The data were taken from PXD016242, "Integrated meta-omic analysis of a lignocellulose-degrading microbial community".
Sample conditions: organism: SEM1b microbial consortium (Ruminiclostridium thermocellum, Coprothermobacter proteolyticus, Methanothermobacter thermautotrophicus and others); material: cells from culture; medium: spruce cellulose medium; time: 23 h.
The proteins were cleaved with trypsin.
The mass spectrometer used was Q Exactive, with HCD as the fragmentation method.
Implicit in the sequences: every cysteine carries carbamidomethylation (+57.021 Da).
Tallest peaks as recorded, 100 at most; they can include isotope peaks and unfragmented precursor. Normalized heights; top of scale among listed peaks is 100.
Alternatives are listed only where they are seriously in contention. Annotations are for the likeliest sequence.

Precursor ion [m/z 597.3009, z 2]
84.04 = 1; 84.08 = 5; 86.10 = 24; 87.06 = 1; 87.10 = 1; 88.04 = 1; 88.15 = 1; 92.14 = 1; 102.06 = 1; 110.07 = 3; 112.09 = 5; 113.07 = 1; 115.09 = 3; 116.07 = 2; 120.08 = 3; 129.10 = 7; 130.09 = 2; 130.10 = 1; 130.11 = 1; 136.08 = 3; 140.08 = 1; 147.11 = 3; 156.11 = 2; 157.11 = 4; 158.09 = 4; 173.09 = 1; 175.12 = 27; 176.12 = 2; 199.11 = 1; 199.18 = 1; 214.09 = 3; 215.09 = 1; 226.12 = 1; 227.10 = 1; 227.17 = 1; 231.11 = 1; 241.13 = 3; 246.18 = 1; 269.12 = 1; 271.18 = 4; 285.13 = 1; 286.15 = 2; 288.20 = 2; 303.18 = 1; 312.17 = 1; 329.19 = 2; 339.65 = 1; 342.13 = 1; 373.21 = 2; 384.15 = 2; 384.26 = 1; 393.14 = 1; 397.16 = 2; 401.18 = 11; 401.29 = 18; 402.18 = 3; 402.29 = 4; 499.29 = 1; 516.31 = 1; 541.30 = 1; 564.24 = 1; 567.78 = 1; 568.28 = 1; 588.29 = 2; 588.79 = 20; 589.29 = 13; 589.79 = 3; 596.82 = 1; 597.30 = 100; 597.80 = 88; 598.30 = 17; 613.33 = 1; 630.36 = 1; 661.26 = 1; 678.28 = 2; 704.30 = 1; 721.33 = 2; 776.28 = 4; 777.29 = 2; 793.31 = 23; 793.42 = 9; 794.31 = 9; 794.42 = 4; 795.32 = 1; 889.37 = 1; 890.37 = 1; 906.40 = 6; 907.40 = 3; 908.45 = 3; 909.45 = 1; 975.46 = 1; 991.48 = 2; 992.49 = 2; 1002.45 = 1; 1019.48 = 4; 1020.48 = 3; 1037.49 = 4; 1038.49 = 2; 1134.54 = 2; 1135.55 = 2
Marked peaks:
* 175.12 = y1+
* 288.20 = y2+
* 401.29 = y3+
* 516.31 = y4+
* 630.36 = y5+
* 793.42 = y6+
* 908.45 = y7+
* 1037.49 = y8+
* 286.15 = b2+
* 401.18 = b3+
* 564.24 = b4+
* 678.28 = b5+
* 339.65 = b5++
* 793.31 = b6+
* 397.16 = b6++
* 906.40 = b7+
* 1019.48 = b8+
* 157.11 = y1-H2O+
* 158.09 = y1-NH3+
* 271.18 = y2-NH3+
* 384.26 = y3-NH3+
* 499.29 = y4-NH3+
* 613.33 = y5-NH3+
* 269.12 = b2-NH3+
* 384.15 = b3-NH3+
* 661.26 = b5-NH3+
* 776.28 = b6-NH3+
* 889.37 = b7-NH3+
* 1002.45 = b8-NH3+
* 991.48 = a8+
* 588.29 = precursor-H2O++
* 588.79 = precursor-NH3++
* 597.30 = precursor++
* 199.18 = internal II-CO
* 227.17 = internal II
* 393.14 = internal DYN
* 84.04 = immonium E-H2O
* 86.10 = immonium L/I
* 87.06 = immonium N
* 88.04 = immonium D
* 102.06 = immonium E
* 112.09 = immonium R-NH3
* 136.08 = immonium Y
* 87.10 = immonium L/I M+1
* 176.12 = y1+ M+1
* 402.18 = b3+ M+1
* 402.29 = y3+ M+1
* 589.29 = precursor-NH3++ M+1
* 589.79 = precursor-NH3++ M+2
* 597.80 = precursor++ M+1
* 598.30 = precursor++ M+2
* 777.29 = b6-NH3+ M+1
* 794.31 = b6+ M+1
* 794.42 = y6+ M+1
* 795.32 = b6+ M+2
* 890.37 = b7-NH3+ M+1
* 907.40 = b7+ M+1
* 909.45 = y7+ M+1
* 992.49 = a8+ M+1
* 1020.48 = b8+ M+1
* 1038.49 = y8+ M+1
Proposed peptides:
1) REDYNDIIR 99%
Modifications: none
Precursor mass error: +3.0 ppm
Protein: Diaminopimelate decarboxylase (lysA, A3DD89)
Location: 421-429
Taxon: Acetivibrio thermocellus